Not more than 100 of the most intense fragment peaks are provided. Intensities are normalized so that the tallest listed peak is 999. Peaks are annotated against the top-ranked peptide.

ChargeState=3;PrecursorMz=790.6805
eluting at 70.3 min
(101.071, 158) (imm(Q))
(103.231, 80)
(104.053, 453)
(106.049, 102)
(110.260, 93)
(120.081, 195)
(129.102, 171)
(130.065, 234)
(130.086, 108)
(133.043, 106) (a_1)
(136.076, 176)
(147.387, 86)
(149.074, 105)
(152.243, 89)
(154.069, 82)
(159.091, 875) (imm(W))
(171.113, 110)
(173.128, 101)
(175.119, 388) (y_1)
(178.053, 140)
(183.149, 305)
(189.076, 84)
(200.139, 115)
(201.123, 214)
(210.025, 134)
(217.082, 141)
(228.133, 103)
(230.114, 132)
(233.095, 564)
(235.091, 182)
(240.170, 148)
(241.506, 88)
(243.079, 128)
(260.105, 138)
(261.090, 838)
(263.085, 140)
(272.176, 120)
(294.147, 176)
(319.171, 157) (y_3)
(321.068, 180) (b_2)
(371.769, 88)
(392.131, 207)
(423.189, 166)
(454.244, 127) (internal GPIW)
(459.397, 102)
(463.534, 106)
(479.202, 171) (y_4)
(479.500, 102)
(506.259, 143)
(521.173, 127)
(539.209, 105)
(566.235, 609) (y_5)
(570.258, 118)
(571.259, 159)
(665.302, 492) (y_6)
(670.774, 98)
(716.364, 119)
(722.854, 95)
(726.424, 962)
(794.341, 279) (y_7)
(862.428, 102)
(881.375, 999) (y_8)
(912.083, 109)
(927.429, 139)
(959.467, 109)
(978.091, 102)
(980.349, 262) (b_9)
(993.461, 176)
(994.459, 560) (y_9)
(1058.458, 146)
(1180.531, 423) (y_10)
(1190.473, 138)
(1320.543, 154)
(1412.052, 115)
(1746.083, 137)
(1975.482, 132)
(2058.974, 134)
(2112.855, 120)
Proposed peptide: C[Carbamidomethyl]C[Carbamidomethyl]STTQGQGPIWLSEVSC[Carbamidomethyl]SGR, probability 0.99
Modifications: carbamidomethylation on C1, carbamidomethylation on C2 and carbamidomethylation on C18; Theoretical neutral mass: 2369.0199 Da; Bonds covered: 11 of 20

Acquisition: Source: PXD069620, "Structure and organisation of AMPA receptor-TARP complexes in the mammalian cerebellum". Taxon: Sus scrofa domesticus. Sample details: material: cerebellar synaptosome AMPA receptor complexes; treatment: GluA4 nanobody (Nb74) pull-down. The proteins were cleaved with trypsin. The mass spectrometer used was Q Exactive Plus, with HCD as the fragmentation method.